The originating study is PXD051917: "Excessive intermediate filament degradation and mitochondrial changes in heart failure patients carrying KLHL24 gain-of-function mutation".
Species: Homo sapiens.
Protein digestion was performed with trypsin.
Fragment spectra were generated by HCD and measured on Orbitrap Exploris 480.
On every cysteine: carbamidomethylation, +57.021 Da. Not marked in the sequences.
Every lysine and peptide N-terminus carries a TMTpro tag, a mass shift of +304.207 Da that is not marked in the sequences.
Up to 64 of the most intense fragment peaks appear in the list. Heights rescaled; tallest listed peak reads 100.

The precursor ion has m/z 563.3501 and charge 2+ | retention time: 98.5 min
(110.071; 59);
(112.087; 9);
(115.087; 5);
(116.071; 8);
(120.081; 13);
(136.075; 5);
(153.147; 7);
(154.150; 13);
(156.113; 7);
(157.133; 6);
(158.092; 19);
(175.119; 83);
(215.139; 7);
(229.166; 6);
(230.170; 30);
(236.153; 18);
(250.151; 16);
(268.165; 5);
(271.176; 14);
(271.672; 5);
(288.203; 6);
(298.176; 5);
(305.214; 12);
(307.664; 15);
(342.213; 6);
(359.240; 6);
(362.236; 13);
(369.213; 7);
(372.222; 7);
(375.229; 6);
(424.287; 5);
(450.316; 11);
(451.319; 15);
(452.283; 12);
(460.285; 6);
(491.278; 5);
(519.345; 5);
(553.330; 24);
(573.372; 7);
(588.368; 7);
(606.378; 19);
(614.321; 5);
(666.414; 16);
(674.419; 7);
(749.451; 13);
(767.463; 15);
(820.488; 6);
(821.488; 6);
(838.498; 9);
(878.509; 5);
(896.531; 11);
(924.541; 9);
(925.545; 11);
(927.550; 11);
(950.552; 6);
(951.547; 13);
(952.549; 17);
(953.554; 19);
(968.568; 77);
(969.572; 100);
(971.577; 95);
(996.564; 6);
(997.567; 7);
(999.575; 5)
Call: FTLTALR [near certain]
Modifications: only the fixed ones
Precursor error: -1.9 ppm
Cleavages seen: 6 of 6
Neutral mass: 1124.686 Da
Residues the ladder does not order: none
Ions assigned: {"immonium R-NH3": 112.087, "immonium F": 120.081, "y(1)-NH3": 158.092, "y(1)": 175.119, "y(2)-NH3": 271.176, "y(2)": 288.203, "whole tag": 305.214, "y(3)-NH3": 342.213, "y(3)": 359.240, "a(1)": 424.287, "b(1)": 452.283, "y(4)": 460.285, "b(2)": 553.330, "y(5)": 573.372, "b(3)": 666.414, "y(6)": 674.419, "b(4)-H2O": 749.451, "b(4)": 767.463, "b(5)-H2O": 820.488, "b(5)-H2O M+1": 821.488, "b(5)": 838.498}